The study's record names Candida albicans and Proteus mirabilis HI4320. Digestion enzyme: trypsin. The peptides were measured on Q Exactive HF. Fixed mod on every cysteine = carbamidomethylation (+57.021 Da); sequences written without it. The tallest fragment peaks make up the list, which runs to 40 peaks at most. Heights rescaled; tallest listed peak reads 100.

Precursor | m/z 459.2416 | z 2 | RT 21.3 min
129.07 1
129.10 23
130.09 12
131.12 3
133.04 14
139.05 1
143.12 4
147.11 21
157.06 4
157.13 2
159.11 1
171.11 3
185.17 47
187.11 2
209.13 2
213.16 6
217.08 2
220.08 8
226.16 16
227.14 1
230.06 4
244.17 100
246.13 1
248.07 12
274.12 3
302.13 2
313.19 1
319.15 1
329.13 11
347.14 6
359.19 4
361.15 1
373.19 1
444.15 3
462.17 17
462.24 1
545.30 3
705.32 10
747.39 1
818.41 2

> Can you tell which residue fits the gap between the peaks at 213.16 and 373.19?
The gap amounts to 160.03; the matching residue is cysteine (C) with carbamidomethylation at residue mass 160.03.

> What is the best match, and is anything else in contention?
VICSVDPK
ID confidence: near certain

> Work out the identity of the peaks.
129.10 = y1-18, 130.09 = y1-17, 133.04 = Imm-C(cam), 147.11 = y1, 159.11 = internal-SV-28, 185.17 = a2, 187.11 = internal-SV, 213.16 = b2, 220.08 = internal-CS-28, 226.16 = y2-18, 227.14 = y2-17, 230.06 = internal-CS-18, 244.17 = y2, 246.13 = internal-IC-28, 248.07 = internal-CS, 274.12 = internal-IC, 302.13 = internal-SVD, 329.13 = internal-CSV-18, 347.14 = internal-CSV, 359.19 = y3, 361.15 = internal-ICS, 373.19 = b3, 462.17 = internal-CSVD, 545.30 = y5, 705.32 = y6, 818.41 = y7